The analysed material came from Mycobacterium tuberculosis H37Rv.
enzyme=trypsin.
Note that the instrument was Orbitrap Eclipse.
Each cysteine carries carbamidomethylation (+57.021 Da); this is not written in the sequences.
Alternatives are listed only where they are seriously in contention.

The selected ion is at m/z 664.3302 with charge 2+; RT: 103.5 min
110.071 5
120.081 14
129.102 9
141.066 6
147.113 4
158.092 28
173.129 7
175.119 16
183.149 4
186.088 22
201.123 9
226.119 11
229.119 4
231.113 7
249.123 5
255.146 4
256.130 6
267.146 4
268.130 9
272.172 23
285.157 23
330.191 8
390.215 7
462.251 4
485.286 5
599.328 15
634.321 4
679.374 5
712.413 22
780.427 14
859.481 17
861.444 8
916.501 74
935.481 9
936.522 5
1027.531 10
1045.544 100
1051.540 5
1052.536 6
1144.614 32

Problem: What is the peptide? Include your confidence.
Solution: EFDGVTYVLER
Confidence: firm, 99%

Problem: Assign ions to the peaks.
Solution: 120.081: immonium F; 158.092: y1-NH3; 175.119: y1; 249.123: a2; 679.374: y5; 780.427: y6; 936.522: y8; 1051.540: y9; 1052.536: y9 isotope

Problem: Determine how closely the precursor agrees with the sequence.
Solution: By calculation the m/z is 664.3301, which means an error of +0.2 ppm.